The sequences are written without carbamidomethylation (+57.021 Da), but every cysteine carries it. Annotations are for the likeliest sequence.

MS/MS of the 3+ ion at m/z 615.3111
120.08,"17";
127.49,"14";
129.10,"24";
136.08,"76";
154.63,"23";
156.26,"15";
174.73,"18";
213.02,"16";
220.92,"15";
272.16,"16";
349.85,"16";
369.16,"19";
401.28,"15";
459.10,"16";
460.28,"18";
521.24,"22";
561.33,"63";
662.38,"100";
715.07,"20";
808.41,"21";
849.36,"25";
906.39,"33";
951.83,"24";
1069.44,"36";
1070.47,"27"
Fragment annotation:
ion	m/z
y4	460.28
y5 +T	561.33
y6 +T	662.38
b7	849.36
b8 +G	906.39
b9 +Y	1069.44
y5-H2O²⁺	272.16
imm Y	136.08
Top hit: LYDREGN[+0.9840]GYITTATLR, 85%
Modifications: deamidation on N7
Calculated monoisotopic mass: 1842.9112 Da
Precursor error: +0.2 ppm
Share of listed intensity explained: 53%
Measured neutral mass: 1842.911 Da

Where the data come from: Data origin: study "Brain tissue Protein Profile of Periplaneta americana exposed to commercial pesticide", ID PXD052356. Sample species: Periplaneta americana. The sample: material: brain tissue; treatment: commercial pesticide (Laxman Rekha). Proteins were digested with trypsin. Setup: Q Exactive, HCD.